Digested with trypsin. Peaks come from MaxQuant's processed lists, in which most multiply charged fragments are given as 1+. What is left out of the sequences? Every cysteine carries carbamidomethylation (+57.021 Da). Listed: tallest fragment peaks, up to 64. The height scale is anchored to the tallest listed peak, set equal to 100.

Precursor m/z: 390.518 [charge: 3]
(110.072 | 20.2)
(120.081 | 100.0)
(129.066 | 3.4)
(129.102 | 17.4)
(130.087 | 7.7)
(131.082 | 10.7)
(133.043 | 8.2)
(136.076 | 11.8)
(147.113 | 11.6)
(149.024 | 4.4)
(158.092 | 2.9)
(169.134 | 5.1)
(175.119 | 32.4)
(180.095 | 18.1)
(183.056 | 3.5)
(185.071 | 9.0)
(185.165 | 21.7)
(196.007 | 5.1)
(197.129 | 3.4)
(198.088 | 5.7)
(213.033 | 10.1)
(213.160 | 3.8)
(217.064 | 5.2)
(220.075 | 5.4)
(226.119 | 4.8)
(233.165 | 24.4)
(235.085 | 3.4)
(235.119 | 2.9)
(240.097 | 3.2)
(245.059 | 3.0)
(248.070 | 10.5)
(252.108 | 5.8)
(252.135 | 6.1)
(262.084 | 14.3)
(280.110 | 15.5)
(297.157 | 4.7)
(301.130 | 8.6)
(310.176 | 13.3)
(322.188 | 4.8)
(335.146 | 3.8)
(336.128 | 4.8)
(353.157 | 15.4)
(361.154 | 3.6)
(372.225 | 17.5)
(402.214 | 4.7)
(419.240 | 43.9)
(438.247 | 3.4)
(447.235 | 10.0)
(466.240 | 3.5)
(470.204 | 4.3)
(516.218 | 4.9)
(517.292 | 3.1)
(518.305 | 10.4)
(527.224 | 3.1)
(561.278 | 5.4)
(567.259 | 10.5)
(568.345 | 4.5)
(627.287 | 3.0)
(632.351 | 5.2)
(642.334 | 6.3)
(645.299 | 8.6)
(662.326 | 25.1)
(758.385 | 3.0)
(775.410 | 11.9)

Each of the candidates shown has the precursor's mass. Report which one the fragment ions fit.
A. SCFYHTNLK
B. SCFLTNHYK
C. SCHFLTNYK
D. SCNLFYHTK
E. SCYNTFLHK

SCFLTNHYK, listed as B.

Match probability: 99%
What each peak is: [(110.072, "imm. H"), (120.081, "imm. F"), (129.102, "y1-H2O"), (130.087, "y1-NH3"), (133.043, "imm. C(cam)"), (136.076, "imm. Y"), (147.113, "y1"), (220.075, "a2"), (248.070, "b2"), (310.176, "y2"), (335.146, "int TNH-H2O"), (353.157, "int TNH"), (447.235, "y3"), (466.240, "int LTNH"), (516.218, "int TNHY"), (561.278, "y4"), (645.299, "y5-NH3"), (662.326, "y5"), (758.385, "y6-NH3"), (775.410, "y6")]